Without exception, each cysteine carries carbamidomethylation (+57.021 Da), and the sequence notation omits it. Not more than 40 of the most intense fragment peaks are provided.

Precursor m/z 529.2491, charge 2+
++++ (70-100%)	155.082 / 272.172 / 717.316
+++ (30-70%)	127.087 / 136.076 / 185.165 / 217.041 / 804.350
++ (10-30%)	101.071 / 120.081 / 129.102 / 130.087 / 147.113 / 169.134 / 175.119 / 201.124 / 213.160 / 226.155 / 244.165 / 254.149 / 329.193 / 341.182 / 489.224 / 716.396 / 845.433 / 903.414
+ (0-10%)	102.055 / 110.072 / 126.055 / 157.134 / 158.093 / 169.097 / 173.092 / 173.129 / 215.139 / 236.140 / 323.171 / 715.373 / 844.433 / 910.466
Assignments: 175.119 = y1; 329.193 = y3; 489.224 = y4; 717.316 = y6; 804.350 = y7; 903.414 = y8; 155.082 = b2; 254.149 = b3; 341.182 = b4; 158.093 = y1-NH3; 236.140 = b3-H2O; 323.171 = b4-H2O; 127.087 = a2; 226.155 = a3
Peptide candidates:
1. GPVSPMCPGR | secure, 99%
Mods: only the fixed ones; Formula: C43H72N14O13S2; Monoisotopic mass: 1056.4845 Da; Precursor mass error: -0.8 ppm; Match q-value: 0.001; Source protein: Alpha-2-HS-glycoprotein (Ahsg, P29699); Organism: Mus musculus; Measured neutral mass: 1056.484 Da; Peptide ends: one end was not made by the enzyme; Residues the ladder does not order: G1-P2, P5-M6, P8-G9

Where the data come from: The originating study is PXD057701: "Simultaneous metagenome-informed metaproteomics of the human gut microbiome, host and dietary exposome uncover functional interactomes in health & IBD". The study's record names Homo sapiens and Mus musculus. Enzyme: trypsin. Fragment ions were generated by HCD.